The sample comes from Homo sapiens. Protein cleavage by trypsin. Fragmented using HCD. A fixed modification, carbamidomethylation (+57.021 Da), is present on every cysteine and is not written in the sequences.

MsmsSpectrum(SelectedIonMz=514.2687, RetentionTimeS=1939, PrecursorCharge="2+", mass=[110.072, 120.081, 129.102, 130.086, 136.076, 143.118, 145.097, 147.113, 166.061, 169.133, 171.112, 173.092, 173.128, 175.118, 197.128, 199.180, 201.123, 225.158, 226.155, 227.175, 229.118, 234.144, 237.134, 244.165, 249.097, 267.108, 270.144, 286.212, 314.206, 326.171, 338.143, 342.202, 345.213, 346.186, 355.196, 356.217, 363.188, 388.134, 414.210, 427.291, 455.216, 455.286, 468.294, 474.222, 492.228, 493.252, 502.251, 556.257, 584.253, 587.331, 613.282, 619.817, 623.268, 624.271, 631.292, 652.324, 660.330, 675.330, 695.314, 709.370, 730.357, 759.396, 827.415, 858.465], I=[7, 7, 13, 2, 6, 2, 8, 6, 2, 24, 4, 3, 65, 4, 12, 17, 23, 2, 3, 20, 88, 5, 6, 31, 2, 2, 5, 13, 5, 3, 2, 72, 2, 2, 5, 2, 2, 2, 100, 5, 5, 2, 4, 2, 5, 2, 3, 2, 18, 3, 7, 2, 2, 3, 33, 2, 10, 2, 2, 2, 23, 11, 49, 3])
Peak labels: 147.113 -> y1 +K, 244.165 -> y2 +P, 502.251 -> y4 +EQ(+0.98), 631.292 -> y5 +E, 730.357 -> y6 +V, 827.415 -> y7 +P, 414.210 -> y7²⁺, 201.123 -> b2 +SL, 129.102 -> y1-H2O, 130.086 -> y1-NH3, 226.155 -> y2-H2O, 355.196 -> y3-H2O, 613.282 -> y5-H2O, 173.128 -> a2, 169.133 -> int. PV-CO, 197.128 -> int. PV, 229.118 -> int. VE, 326.171 -> int. PVE, 388.134 -> int. EEQ(+0.98), 455.216 -> int. PVEE, 584.253 -> int. PVEEQ(+0.98)
Peptide matches:
1. SLPVEEQ(+0.98)PK (confidence 99%)
Chemical formula: C45H74N10O17; Share of listed intensity explained: 66%; Protein's organism: Homo sapiens; Precursor neutral mass: 1026.523 Da; Order taken from the database: S1-L2, E6-Q7